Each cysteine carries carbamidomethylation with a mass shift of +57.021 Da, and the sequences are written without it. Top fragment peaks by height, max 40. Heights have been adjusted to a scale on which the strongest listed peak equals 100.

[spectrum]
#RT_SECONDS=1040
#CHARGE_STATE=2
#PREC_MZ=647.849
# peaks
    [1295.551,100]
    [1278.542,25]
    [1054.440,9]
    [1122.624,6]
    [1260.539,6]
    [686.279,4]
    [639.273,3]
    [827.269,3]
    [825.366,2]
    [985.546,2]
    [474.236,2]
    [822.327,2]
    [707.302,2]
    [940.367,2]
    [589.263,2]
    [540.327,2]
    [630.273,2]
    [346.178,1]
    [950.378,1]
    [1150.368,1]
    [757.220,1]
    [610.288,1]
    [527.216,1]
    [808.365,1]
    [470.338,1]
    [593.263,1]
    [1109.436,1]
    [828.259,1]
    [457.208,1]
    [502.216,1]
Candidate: TAHN(deam)ETVAPLLK (50%) / another sequence or form (50%)
Precursor neutral mass: 1293.683 Da
Peak labels:
mz,ion
470.338,y4
985.546,y9
1122.624,y10
825.366,b8

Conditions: The sample originates from Periconia digitata. Experimental condition: strain: Y3 (CNCM I-4278); material: mycelium. The protein sample was treated with trypsin for digestion. Instrument for these spectra: timsTOF Pro.